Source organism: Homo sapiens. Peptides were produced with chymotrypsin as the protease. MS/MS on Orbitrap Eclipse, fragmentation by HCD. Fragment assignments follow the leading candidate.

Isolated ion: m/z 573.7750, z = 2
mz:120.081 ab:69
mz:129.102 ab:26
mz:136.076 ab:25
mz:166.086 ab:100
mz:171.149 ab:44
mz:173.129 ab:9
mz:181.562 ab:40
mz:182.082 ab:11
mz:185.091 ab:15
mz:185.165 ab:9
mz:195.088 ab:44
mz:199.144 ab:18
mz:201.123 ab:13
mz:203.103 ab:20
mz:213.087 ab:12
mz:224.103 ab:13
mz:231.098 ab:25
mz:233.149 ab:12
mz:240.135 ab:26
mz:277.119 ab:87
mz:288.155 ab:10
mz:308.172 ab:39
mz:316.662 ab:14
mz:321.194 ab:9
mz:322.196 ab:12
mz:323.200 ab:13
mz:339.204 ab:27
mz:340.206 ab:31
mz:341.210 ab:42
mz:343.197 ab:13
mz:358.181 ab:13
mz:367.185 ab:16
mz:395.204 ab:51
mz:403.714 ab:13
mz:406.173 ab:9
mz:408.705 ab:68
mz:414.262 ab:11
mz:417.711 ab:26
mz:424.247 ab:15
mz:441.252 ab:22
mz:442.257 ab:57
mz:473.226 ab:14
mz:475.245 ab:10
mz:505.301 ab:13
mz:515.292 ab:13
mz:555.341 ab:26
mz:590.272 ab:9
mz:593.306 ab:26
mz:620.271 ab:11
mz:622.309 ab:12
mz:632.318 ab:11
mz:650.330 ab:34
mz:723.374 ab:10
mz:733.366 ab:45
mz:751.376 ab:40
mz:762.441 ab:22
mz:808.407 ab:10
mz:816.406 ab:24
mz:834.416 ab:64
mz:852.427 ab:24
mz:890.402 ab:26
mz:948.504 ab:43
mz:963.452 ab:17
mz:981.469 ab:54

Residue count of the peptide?
The peptide has 11 residues.

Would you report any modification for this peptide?
None to report.

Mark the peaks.
* 166.086 = y1 +F
* 195.088 = b2 +GH
* 308.172 = b3 +L
* 395.204 = b4 +S
* 593.306 = b6 +PT
* 650.330 = b7 +G
* 751.376 = b8 +T
* 852.427 = b9 +T
* 981.469 = b10 +E
* 277.119 = y2-H2O
* 288.155 = b6-H2O^2
* 632.318 = b7-H2O
* 316.662 = b7-H2O^2
* 733.366 = b8-H2O
* 367.185 = b8-H2O^2
* 834.416 = b9-H2O
* 417.711 = b9-H2O^2
* 963.452 = b10-H2O
* 173.129 = int. LS-CO
* 185.091 = int. SP
* 201.123 = int. LS
* 203.103 = int. TT
* 213.087 = int. TE-H2O
* 231.098 = int. TE
* 120.081 = Imm-F

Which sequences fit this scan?
GHLSPTGTTEF
Conf.: 99%

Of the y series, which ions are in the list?
y1.

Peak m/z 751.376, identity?
The peak at m/z 751.376 is assigned to b8, which represents the first 8 residues (GHLSPTGT), charge 1+.

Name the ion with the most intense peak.
That's y1 at m/z 166.086, in other words the last residue (F), charge 1+.

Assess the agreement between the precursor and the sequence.
Expected m/z 573.7749; deviation +0.1 ppm.